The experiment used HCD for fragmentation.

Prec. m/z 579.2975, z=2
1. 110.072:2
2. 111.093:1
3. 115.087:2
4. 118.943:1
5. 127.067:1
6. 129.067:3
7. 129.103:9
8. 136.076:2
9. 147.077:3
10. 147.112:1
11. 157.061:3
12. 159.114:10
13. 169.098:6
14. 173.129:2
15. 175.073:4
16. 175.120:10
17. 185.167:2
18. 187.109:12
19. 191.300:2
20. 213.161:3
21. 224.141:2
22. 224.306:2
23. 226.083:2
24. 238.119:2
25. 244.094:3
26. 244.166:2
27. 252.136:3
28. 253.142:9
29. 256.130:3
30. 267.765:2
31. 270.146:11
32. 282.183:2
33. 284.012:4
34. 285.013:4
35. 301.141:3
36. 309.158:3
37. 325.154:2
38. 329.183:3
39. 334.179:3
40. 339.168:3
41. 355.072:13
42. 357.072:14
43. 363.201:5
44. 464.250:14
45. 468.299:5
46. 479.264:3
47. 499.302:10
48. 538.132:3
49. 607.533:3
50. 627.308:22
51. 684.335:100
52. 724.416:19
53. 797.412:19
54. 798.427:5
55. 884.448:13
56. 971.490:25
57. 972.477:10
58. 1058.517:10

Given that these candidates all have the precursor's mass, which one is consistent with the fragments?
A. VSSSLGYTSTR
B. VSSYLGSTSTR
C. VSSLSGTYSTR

Answer: A, VSSSLGYTSTR.

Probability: 99%
Interpreted peaks: 684.34 [y6] | 971.49 [y9] | 627.31 [y5] | 797.41 [y7] | 464.25 [y4] | 884.45 [y8] | 187.11 [b2] | 159.11 [a2] | 1058.52 [y10] | 175.12 [y1] | 169.10 [b2-H2O] | 363.20 [y3] | 175.07 [internal-SS] | 256.13 [b3-H2O] | 157.06 [internal-SS-H2O] | 334.18 [internal-LGY] | 147.08 [internal-SS-CO] | 136.08 [imm(Y)]